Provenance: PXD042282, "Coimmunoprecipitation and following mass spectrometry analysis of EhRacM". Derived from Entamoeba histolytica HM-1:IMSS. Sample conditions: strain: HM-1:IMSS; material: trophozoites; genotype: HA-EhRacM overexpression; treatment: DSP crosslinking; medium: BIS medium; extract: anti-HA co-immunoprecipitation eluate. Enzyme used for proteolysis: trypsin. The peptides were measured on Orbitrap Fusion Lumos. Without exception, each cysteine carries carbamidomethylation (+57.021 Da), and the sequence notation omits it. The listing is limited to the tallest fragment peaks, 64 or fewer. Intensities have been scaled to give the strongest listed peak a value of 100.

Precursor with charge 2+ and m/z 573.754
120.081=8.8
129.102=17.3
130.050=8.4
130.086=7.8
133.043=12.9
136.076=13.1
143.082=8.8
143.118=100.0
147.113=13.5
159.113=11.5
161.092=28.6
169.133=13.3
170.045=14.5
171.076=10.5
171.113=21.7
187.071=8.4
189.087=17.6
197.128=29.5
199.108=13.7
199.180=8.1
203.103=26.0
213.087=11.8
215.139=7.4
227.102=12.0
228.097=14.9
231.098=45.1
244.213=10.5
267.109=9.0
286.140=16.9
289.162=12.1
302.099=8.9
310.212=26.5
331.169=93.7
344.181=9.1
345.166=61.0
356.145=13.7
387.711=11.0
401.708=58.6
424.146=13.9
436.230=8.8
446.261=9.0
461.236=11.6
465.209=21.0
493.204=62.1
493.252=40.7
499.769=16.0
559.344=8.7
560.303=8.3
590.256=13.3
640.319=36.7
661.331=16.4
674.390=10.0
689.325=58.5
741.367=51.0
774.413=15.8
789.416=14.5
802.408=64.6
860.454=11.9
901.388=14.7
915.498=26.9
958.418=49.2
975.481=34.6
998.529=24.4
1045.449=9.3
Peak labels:
y3: 289.162
y4: 436.230
y5: 493.252
y6: 640.319
y7: 741.367
y9: 958.418
y10: 1045.449
b2: 189.087
b2-H2O: 171.076
b3-H2O: 228.097
a2: 161.092
imm F: 120.081
imm C(cam): 133.043
Candidates, best first:
#1 TSGCTFGFGGR	confident
Chemical formula: C48H71N15O16S
Bond coverage: 7 of 10
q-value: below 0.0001
From protein: WD domain containing protein (EHI_103410, A0A8U0WQ03)
Species: Entamoeba histolytica
Measured neutral mass: 1145.493 Da